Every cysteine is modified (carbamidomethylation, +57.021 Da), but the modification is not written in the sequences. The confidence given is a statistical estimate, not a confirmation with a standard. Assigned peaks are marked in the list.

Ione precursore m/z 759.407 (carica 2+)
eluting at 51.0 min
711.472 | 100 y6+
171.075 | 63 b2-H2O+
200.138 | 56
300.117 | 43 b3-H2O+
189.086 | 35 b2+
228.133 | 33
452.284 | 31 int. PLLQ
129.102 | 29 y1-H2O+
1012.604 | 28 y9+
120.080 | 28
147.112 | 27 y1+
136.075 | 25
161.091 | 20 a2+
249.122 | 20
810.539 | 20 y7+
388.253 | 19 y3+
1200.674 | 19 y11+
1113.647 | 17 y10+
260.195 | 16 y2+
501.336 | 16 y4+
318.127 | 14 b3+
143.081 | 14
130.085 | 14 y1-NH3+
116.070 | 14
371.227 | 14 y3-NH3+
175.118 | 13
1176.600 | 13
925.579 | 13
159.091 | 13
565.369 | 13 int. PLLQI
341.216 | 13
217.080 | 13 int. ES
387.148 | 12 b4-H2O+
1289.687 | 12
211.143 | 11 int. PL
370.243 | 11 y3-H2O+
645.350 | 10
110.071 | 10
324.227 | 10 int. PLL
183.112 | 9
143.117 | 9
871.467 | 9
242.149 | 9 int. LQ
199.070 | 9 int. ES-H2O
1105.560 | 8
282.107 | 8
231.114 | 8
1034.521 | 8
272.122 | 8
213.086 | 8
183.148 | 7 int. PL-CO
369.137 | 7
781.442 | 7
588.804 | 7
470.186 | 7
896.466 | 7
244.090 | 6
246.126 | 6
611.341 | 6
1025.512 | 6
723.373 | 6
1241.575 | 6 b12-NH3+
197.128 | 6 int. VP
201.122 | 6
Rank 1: STESTSDVPLLQIK (99%)
Modifications: none
Molecular formula: C65H112N16O25
Calculated mass: 1516.7985 Da
Share of listed intensity explained: 59%
Cleavages seen: 10 of 13
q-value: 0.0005
Protein: Uncharacterized protein (PTTT1_LOCUS32895, A0A8J9X8U2)
Location: 34-47
Taxon: Phaeodactylum tricornutum

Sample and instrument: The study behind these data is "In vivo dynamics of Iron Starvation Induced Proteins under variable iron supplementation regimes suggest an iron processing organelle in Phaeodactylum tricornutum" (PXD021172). The sample was prepared from Phaeodactylum tricornutum. Cleaved with trypsin. The instrument was Q Exactive Plus.